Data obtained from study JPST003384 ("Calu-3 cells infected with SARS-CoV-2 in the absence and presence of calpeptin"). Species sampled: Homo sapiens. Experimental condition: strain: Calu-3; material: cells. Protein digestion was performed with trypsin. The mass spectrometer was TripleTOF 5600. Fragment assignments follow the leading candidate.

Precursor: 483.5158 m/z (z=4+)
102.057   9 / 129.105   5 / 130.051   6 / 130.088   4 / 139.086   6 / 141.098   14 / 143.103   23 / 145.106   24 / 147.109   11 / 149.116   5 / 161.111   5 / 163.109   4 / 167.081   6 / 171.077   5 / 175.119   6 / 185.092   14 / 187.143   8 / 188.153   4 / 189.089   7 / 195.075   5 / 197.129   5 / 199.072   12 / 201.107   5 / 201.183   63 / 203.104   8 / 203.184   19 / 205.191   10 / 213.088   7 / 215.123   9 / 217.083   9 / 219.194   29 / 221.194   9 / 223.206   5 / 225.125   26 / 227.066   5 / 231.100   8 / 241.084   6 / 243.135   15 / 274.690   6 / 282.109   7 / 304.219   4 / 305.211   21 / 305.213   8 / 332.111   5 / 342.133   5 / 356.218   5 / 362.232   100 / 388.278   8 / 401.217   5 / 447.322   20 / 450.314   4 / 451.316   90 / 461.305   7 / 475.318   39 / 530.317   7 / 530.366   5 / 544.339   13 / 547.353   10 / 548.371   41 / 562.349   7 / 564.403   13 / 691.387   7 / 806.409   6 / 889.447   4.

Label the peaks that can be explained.
362.232	b1
451.316	y1
475.318	b2
305.211	cleaved tag
447.322	a2
544.339	b3-H2O
564.403	y2
562.349	b3
691.387	b4
806.409	b5
889.447	b6-H2O

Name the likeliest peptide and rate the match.
* [+304.2054]-GLSEDTTEETLK[+304.2054]	confident

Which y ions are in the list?
y1 and y2.

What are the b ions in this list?
b1, b2, b3, b4 and b5.

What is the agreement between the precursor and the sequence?
The error is -0.8 ppm, given a calculated m/z of 483.5162.

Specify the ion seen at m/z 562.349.
For m/z 562.349, the assignment is b3: the first 3 residues (GLS), charge 1+.